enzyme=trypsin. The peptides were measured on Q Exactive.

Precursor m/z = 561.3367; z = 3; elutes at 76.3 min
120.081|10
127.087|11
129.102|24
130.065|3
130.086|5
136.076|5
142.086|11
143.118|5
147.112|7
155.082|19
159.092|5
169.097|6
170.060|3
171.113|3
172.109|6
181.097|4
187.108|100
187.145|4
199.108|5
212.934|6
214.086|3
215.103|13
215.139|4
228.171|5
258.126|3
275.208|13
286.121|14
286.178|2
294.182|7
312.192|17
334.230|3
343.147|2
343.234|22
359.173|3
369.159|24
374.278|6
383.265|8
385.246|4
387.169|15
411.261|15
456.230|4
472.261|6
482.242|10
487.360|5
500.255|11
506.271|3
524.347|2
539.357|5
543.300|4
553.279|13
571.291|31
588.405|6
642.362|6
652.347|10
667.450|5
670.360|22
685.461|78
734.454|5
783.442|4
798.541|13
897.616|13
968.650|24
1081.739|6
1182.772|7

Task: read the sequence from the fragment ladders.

The precursor m/z of 561.3367 at charge 3+ translates to a neutral mass of 1680.988 Da.

The y series goes from the C-terminus, and its starting value is water plus a proton (19.018):
y1 147.112: +128.094 = K
y2 275.208: +128.096 = K
y3 374.278: +99.070 = V
y4 487.360: +113.082 = L/I
y5 588.405: +101.045 = T
y6 685.461: +97.056 = P
y7 798.541: +113.080 = L/I
y8 897.616: +99.075 = V
y9 968.650: +71.034 = A
y10 1081.739: +113.089 = L/I
y11 1182.772: +101.033 = T
Remaining mass between the last y ion and MH+: 499.22 = a gap of unknown composition

So far the sequence reads (499.22 Da)TLAVLPTLVKK, with masses in place of the unread parts. L = Leu or Ile.

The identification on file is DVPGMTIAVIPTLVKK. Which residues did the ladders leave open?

DVPGM accounts for the 499.22 gap (calc. 499.210).
The peptide's calculated mass is 1680.985 Da.

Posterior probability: 0.99
Fragment annotation: 127.087 PG-28 internal | 129.102 y_1-18 | 130.086 y_1-17 | 143.118 AV-28 internal | 147.112 y_1 | 155.082 PG internal | 171.113 AV internal | 181.097 PT-18 internal | 187.108 a_2 | 187.145 TI-28 internal | 199.108 PT internal | 215.103 b_2 | 215.139 TI internal | 228.171 VK internal | 275.208 y_2 | 286.121 PGM internal | 286.178 TIA internal | 294.182 IPT-18 internal | 312.192 IPT internal | 334.230 y_6-18(2+) | 343.234 y_6(2+) | 374.278 y_3 | 385.246 TIAV internal | 387.169 PGMT internal | 411.261 VIPT internal | 487.360 y_4 | 500.255 PGMTI internal | 539.357 PTLVK internal | 571.291 PGMTIA internal | 588.405 y_5 | 667.450 y_6-18 | 685.461 y_6 | 734.454 y_14(2+) | 798.541 y_7 | 897.616 y_8 | 968.650 y_9 | 1081.739 y_10 | 1182.772 y_11